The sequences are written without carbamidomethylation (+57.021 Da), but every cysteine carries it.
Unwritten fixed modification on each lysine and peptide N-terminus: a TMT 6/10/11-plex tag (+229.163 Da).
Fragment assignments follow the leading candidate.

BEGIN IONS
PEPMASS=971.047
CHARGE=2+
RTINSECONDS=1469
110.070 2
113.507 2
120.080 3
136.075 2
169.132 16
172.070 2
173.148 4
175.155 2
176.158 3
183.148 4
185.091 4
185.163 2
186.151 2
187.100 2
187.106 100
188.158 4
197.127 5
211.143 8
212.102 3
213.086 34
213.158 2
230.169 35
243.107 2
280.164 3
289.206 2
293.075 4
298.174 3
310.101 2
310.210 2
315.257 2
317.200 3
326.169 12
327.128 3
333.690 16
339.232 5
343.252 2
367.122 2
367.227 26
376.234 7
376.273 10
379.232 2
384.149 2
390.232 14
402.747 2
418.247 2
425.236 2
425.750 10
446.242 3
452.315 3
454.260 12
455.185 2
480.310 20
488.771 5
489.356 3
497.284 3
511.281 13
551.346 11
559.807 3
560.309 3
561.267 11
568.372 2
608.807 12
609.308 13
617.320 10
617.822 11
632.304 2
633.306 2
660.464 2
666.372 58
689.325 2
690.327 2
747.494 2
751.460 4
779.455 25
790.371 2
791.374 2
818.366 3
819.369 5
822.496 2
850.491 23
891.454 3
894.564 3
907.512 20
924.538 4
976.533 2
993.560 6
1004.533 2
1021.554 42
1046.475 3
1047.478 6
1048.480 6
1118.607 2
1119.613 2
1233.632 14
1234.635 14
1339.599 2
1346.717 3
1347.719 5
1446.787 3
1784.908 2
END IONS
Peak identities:
  187.106 y2
  367.227 b1
  480.310 b2
  551.346 b3
  666.372 b4
  779.455 b5
  850.491 b6
  907.512 b7
  1021.554 b8
  511.281 b8²⁺
  1118.607 b9
  559.807 b9²⁺
  1233.632 b10
  617.320 b10²⁺
  1346.717 b11
  1004.533 b8-NH3
  608.807 b10-NH3²⁺
  339.232 a1
  452.315 a2
  751.460 a5
  822.496 a6
  993.560 a8
  169.132 int. PV-CO
  172.070 int. GN
  183.148 int. LP-CO
  185.091 int. PD-CO
  185.163 int. LV-CO
  197.127 int. PV
  211.143 int. LP
  212.102 int. NP
  213.086 int. PD
  213.158 int. LV
  243.107 int. AGN
  310.210 int. VLP
  326.169 int. PDL
  327.128 int. NPD
  384.149 int. GNPD
  425.236 int. PDLV
  110.070 imm. H
  230.169 intact tag
  560.309 b9²⁺ 13C
  609.308 b10-NH3²⁺ 13C
  617.822 b10²⁺ 13C
  1119.613 b9 13C
  1234.635 b10 13C
Candidate sequences: {"HIADLAGNPDLVLPVPA": "99%"}
Modifications: only the fixed ones
Calculated mass: 1940.0934 Da
Explained intensity: 74%
Cleavages seen: 12 of 16
Precursor neutral mass: 1940.079 Da
Peptide ends: one end was not made by the enzyme
Order not shown by the fragments: V12-V15, P16-A17

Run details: Digest: trypsin. How were the ions fragmented? By HCD.